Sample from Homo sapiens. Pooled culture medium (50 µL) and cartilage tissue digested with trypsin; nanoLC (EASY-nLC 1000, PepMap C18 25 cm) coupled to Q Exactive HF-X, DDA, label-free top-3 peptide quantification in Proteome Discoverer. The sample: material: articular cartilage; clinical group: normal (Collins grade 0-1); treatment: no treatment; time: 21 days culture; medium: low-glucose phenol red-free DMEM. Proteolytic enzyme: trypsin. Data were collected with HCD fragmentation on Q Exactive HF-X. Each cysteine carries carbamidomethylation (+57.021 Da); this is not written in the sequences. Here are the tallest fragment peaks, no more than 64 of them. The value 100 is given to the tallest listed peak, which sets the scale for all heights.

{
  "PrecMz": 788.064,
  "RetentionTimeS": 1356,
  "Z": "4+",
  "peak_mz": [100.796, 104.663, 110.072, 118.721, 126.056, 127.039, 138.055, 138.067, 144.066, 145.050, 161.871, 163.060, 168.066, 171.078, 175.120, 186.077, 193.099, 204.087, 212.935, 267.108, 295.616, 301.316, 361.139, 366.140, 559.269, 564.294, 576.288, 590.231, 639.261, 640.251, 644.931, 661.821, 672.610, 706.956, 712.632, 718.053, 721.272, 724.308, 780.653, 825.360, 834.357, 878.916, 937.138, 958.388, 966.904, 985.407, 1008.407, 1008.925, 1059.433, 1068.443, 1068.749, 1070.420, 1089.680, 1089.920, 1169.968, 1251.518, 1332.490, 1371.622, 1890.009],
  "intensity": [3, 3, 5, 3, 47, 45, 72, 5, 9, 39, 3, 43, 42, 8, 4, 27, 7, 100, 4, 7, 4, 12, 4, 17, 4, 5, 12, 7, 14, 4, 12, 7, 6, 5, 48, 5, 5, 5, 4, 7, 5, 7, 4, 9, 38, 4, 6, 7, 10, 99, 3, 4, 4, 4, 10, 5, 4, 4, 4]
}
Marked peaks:
y1+ +R	175.120
y5+	564.294
y6+ +C	724.308
y7+ +T	825.360
y8+ +C	985.407
b2+ +HE	267.108
b5+ +EGH	590.231
b5++	295.616
b6+ +M	721.272
b6++	361.139
b7+ +L	834.357
ox HexNAc fragment	138.055
ox HexNAc fragment	144.066
ox HexNAc-2H2O	168.066
ox HexNAc-H2O	186.077
ox HexNAc	204.087
ox HexHexNAc	366.140
Y0+++	644.931
Y1+++	712.632
Y0++	966.904
Y1++	1068.443
Y2++	1169.968
imm H	110.072
Peptide: HEEGHMLN[+1216.4229]CTCFGQGR
Confidence: very likely, 90%
Modifications: an N-glycan of composition HexNAc2Hex5 on N8; Formula: C123H193N29O61S3; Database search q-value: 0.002; Order not shown by the fragments: H1-E2, E3-H5, F12-G15